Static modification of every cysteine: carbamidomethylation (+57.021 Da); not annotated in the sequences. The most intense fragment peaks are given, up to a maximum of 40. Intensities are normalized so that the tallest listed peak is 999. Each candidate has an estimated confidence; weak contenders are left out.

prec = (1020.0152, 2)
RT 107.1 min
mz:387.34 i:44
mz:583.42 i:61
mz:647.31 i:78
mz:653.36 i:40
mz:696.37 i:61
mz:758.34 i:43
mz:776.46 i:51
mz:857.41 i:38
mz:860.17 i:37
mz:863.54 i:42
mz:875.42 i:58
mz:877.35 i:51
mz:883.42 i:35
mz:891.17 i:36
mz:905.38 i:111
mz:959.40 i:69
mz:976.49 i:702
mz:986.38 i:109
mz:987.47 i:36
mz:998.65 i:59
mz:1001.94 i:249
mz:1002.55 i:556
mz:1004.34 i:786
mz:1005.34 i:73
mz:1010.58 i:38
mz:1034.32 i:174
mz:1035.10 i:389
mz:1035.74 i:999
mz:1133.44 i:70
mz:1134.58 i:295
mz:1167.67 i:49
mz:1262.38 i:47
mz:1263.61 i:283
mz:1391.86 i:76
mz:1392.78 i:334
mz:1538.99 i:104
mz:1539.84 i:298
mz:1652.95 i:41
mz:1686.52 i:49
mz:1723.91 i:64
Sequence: WEALFEEVPELLTEAEK[+6.0201] 99%
Modified residues: a heavy SILAC label on K17
Chemical formula: C88[13C]6H141N19O31
Calculated mass: 2038.0242 Da
Mass error: -4.1 ppm
Matched intensity: 67%
Backbone bonds with an ion: 9 of 16
Protein: Bifunctional purine biosynthesis protein ATIC (Atic, Q9CWJ9)
Position in protein: 508-524
Species: Mus musculus
Observed mass: 2038.016 Da
Order not shown by the fragments: W1-E2, P9-L11, T13-K17
Matched peaks:
387.34 → b3
583.42 → y5
647.31 → b5
696.37 → y6
758.34 → b6-H2O
776.46 → b6
877.35 → a7
905.38 → b7
976.49 → a8
986.38 → b8-H2O
987.47 → b8-H2O+i
1004.34 → b8
1005.34 → b8+i
1035.74 → y9
1134.58 → y10
1263.61 → y11
1392.78 → y12
1539.84 → y13
1652.95 → y14
1723.91 → y15

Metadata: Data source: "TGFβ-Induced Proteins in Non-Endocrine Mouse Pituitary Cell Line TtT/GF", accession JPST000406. The specimen is from Mus musculus. Recorded for this sample: strain: TtT/GF; material: cultured cells; silac mix: vehicle (light) and TGFβ (heavy); fraction: fraction 1. The digest was prepared with trypsin. For these measurements the instrument was LTQ Orbitrap. Fragment masses are of low resolution, good to about 0.5 m/z.